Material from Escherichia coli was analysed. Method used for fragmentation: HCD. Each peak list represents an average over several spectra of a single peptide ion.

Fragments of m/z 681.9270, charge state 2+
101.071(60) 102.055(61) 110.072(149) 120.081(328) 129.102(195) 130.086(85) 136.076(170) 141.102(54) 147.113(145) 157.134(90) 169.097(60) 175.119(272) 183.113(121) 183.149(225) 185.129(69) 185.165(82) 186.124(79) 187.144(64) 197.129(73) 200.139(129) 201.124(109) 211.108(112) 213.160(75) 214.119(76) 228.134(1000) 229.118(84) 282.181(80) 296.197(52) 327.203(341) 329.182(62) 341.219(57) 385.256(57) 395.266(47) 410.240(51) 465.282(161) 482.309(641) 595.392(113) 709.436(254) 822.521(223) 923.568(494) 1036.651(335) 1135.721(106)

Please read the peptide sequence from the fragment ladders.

The neutral mass of the precursor (m/z 681.9270, 2+) is 1361.839 Da.

Reading from the C-terminal end, the y series starts at water plus a proton (19.018):
y1 175.119: +156.101 = R
y3 385.256: +210.137 = possibly L/I + P (order not shown)
y4 482.309: +97.053 = P
y5 595.392: +113.083 = L/I
y6 709.436: +114.044 = N
y7 822.521: +113.085 = L/I
y8 923.568: +101.047 = T
y9 1036.651: +113.083 = L/I
y10 1135.721: +99.070 = V
Remainder from the last y ion to MH+: 227.13 = possibly A + R, or L/I + N, or Q + V (order not shown)

b ladder, read from the N-terminal end, beginning with a proton (1.007):
b2 228.134: +227.127 = possibly A + R, or L/I + N, or Q + V (order not shown)
b3 327.203: +99.069 = V

Partial sequence: {227.127}VLTLNLP{210.137}R. L is written for L/I.

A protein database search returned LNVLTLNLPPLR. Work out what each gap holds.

- LN: calculated 227.127, observed 227.127
- PL: calculated 210.137, observed 210.137
Whole peptide: calculated 1361.839 Da, measured 1361.839.

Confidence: very strong
Peak identities:
175.119 → y1
185.165 → internal-VL-CO
186.124 → internal-NV-CO
200.139 → a2
211.108 → b2-NH3
213.160 → internal-VL
214.119 → internal-NV
228.134 → b2
327.203 → b3
329.182 → internal-TLN
341.219 → internal-LNL
385.256 → y3
465.282 → y4-NH3
482.309 → y4
595.392 → y5
709.436 → y6
822.521 → y7
923.568 → y8
1036.651 → y9
1135.721 → y10